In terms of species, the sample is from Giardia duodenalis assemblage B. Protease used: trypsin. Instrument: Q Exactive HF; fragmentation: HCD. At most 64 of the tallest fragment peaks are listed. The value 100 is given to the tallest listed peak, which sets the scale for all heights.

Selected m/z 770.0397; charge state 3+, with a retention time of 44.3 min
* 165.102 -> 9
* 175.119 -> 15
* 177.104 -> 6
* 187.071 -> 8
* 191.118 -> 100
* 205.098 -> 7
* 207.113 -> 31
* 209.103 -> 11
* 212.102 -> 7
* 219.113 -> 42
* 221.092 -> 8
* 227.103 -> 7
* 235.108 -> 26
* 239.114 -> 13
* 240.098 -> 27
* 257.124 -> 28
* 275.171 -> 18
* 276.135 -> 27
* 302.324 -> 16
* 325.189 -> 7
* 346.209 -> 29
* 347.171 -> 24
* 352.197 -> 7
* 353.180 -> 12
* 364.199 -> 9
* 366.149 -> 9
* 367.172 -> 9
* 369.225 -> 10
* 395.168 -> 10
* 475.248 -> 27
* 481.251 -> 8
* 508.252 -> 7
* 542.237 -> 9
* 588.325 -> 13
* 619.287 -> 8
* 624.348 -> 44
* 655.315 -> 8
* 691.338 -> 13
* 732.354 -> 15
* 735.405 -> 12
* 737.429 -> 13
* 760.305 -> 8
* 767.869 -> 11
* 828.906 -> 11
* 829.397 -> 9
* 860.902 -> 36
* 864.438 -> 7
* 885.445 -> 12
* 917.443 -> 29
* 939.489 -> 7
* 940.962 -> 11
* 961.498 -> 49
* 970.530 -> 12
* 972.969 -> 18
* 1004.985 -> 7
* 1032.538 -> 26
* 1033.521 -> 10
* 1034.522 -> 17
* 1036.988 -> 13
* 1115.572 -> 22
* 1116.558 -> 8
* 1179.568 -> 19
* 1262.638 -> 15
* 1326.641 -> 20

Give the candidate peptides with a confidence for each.
  AFQQLGEAHFM(ox)APEFIEAGAK [very high]

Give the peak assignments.
internal GE at 187.07, a2 at 191.12, internal AH at 209.10, b2 at 219.11, internal PE at 227.10, internal QQ at 257.12, y3 at 275.17, internal FQ at 276.14, y4 at 346.21, b3 at 347.17, internal FM(ox)A at 366.15, internal GEAH at 395.17, y5 at 475.25, y9 2+ at 481.25, y10-NH3 2+ at 508.25, y12-NH3 2+ at 655.32, y13 2+ at 732.35, y7 at 735.41, y14 2+ at 767.87, b15 2+ at 860.90, y8 at 864.44, b16 2+ at 917.44, y9 at 961.50, y10 at 1032.54, b19-H2O 2+ at 1036.99, y11-CH4SO at 1115.57, y11 at 1179.57, y12-CH4SO at 1262.64, y12 at 1326.64

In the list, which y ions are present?
y3, y4, y5, y7, y8, y9, y10, y11, y12, y13 and y14.

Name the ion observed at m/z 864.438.
The annotation at m/z 864.438 is y8, which stands for the last 8 residues (EFIEAGAK), charge 1+.

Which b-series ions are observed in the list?
b2, b3, b15 and b16.